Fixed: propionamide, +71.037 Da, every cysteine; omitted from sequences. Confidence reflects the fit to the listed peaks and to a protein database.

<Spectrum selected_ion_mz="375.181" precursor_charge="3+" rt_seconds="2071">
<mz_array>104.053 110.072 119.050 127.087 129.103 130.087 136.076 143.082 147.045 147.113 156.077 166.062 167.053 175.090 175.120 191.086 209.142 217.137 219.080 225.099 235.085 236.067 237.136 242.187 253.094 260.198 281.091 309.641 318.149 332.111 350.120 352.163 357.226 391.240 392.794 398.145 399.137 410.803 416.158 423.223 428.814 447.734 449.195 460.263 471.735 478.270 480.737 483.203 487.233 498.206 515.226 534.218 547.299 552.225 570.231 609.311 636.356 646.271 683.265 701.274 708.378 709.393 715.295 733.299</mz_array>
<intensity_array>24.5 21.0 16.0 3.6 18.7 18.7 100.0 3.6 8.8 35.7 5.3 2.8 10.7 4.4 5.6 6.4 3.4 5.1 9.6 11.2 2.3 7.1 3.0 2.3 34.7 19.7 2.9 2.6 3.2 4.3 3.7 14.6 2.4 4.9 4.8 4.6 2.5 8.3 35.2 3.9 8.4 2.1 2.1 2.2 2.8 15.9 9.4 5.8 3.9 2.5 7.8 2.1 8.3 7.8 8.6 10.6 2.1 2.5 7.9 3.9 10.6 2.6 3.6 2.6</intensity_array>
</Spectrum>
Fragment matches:
* 147.113 = y1
* 260.198 = y2
* 391.240 = y3
* 478.270 = y4
* 609.311 = y5
* 708.378 = y6
* 423.223 = y7++
* 480.737 = y8++
* 416.158 = b3
* 515.226 = b4
* 646.271 = b5
* 733.299 = b6
* 129.103 = y1-H2O
* 130.087 = y1-NH3
* 242.187 = y2-H2O
* 460.263 = y4-H2O
* 471.735 = y8-H2O++
* 398.145 = b3-H2O
* 715.295 = b6-H2O
* 487.233 = a4
* 191.086 = int. MS-CO
* 209.142 = int. HV-CO
* 219.080 = int. MS
* 225.099 = int. DH-CO
* 237.136 = int. HV
* 253.094 = int. DH
* 318.149 = int. VMS
* 332.111 = int. MSM-H2O
* 350.120 = int. MSM
* 352.163 = int. DHV
* 483.203 = int. DHVM
* 104.053 = imm(M)
* 110.072 = imm(H)
* 136.076 = imm(Y)
Best match: YDHVMSMIK, probability 99%
Modified residues: none
Calculated mass: 1122.5202 Da
Backbone bonds with an ion: 8 of 8
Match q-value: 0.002
Precursor neutral mass: 1122.521 Da
Residues the ladder does not order: none

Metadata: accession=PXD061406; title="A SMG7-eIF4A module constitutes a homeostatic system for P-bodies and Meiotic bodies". The sample was prepared from Arabidopsis thaliana. Proteolytic enzyme: trypsin. Run on LTQ Orbitrap Elite, fragmented with HCD.